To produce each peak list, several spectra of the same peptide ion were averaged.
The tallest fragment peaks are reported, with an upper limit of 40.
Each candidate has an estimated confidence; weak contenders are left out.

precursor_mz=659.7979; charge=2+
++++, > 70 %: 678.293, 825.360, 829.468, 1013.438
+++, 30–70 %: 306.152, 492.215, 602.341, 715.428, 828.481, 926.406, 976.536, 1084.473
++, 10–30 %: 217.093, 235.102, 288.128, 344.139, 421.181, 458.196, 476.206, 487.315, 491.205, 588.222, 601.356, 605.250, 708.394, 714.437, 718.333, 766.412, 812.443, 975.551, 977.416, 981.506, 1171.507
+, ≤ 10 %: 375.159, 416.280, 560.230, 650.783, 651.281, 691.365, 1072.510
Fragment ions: 217.093 is b2-H2O | 235.102 is b2 | 288.128 is b3-H2O | 375.159 is b4-H2O | 421.181 is y3 | 476.206 is b5-H2O | 492.215 is y4 | 650.783 is precursor-H2O 2+ | 651.281 is precursor-NH3 2+ | 678.293 is y5 | 825.360 is y6 | 926.406 is y7 | 1084.473 is y9 | 1171.507 is y10
Matches:
  FSASTFWADMR, secure, 99%
Modifications: none; Chemical formula: C60H83N15O17S; Calculated mass: 1317.5812 Da; Order not shown by the fragments: A3-S4, D9-R11

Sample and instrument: The analysed material came from Zea mays. For these spectra the fragmentation method was CID.